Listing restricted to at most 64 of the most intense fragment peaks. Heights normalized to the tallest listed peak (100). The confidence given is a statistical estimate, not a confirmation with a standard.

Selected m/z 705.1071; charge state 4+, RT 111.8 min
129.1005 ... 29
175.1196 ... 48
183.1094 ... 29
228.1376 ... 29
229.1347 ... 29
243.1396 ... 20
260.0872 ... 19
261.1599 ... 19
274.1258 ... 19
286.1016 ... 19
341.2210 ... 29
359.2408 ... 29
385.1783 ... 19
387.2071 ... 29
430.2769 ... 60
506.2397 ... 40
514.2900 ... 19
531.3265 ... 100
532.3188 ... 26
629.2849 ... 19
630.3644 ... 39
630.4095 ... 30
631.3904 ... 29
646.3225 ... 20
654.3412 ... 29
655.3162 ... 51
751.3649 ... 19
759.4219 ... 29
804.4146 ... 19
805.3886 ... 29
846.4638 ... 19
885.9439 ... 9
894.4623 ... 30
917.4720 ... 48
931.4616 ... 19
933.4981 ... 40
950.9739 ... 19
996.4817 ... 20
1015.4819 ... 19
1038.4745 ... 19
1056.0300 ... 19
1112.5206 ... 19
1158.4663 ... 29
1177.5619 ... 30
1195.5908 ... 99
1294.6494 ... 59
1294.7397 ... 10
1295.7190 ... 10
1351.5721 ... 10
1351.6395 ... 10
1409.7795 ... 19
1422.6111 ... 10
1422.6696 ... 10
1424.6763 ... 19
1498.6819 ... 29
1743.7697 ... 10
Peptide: DGSGFLINLIDSPGHVDFSSEVTAALR (highly likely, 90%)
Modified residues: none
Molecular formula: C124H193N33O42
Calculated mass: 2816.3981 Da
Cleavages seen: 11 of 26
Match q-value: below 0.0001
Neutral mass: 2816.399 Da
Stretches of unproven order: D1-S3, G4-L9, I10-H15, D17-F18, E21-V22, A25-L26
Annotation:
| m/z | ion |
|---|---|
| 175.1196 | y1 |
| 359.2408 | y3 |
| 430.2769 | y4 |
| 531.3265 | y5 |
| 759.4219 | y7 |
| 846.4638 | y8 |
| 933.4981 | y9 |
| 1195.5908 | y11 |
| 1294.6494 | y12 |
| 950.9739 | y18++ |
| 260.0872 | b3 |
| 917.4720 | b9 |
| 514.2900 | y5-NH3 |
| 1177.5619 | y11-H2O |
| 1056.0300 | y20-NH3++ |
| 261.1599 | internal-FL |

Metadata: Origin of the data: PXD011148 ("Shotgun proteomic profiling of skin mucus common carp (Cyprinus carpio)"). The sample analysed here came from Cyprinus carpio. Conditions of this sample: material: skin mucus; treatment: Ichthyophthirius multifiliis exposure by cohabitation; time: 1 day post-exposure; group: exposed 1 day. The protein sample was treated with trypsin for digestion. The spectra were recorded on TripleTOF 5600.